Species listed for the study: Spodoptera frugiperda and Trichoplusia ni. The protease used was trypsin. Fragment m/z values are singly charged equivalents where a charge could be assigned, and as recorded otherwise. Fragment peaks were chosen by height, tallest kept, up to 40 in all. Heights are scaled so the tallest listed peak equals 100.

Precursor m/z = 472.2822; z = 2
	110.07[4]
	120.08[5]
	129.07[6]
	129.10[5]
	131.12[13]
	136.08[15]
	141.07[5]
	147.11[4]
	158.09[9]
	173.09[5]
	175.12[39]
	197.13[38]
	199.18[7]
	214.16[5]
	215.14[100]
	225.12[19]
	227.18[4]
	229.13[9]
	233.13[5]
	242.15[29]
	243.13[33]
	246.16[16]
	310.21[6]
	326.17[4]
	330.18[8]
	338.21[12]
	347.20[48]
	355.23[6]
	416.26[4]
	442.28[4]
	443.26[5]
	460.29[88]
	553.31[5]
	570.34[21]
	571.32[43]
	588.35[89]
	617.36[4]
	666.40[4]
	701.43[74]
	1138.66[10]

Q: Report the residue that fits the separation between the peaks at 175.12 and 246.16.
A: Between the peaks lies a gap of 71.04, matching alanine (A), for which the residue mass is 71.04.

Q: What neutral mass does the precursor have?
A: The value is 942.550 Da, the product of (m/z − 1.00728) and 2.

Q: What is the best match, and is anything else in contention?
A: ELLQLTAR
Chance of being right: 99%

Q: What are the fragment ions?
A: 158.09 y1-17, 173.09 int(TA), 175.12 y1, 199.18 int(LL-28), 214.16 int(LQ-28), 215.14 a2, 225.12 b2-18, 227.18 int(LL), 229.13 y2-17, 242.15 int(LQ), 243.13 b2, 246.16 y2, 330.18 y3-17, 338.21 b3-18, 347.20 y3, 355.23 int(LLQ), 442.28 y4-18, 443.26 y4-17, 460.29 y4, 570.34 y5-18, 571.32 y5-17, 588.35 y5, 701.43 y6